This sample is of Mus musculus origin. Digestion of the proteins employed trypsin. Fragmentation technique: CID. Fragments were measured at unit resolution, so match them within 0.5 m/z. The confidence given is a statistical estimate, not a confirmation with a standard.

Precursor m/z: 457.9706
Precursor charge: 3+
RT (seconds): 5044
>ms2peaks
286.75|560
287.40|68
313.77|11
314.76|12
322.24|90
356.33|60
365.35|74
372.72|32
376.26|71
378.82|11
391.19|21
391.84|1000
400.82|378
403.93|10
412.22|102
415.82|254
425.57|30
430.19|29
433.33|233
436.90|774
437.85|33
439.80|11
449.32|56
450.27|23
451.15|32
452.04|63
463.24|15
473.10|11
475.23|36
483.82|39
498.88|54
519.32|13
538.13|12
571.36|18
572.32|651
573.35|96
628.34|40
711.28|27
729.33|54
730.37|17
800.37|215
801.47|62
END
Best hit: (tmt)-VSLVTAPVK(tmt)
ID confidence: 99%
Modifications: a TMT 6/10/11-plex tag on the N-terminus and a TMT 6/10/11-plex tag on K9
Formula: C58[13C]8H116N12[15N]2O16
Explained intensity: 65%
Cleavages seen: 5 of 8
From protein: Reticulon-1 (Rtn1, Q8K0T0)
Position in protein: 274-282
Residues whose order the peaks leave open: V1-V4
Fragment assignments: 286.75 -> y3²⁺, 322.24 -> y4²⁺, 365.35 -> b5²⁺, 372.72 -> y5²⁺, 376.26 -> y1, 391.84 -> b6-H2O²⁺, 400.82 -> b6²⁺, 449.32 -> b7²⁺, 475.23 -> y2, 498.88 -> b8²⁺, 572.32 -> y3, 573.35 -> y3 isotope, 628.34 -> b4, 729.33 -> b5, 730.37 -> b5 isotope, 800.37 -> b6, 801.47 -> b6 isotope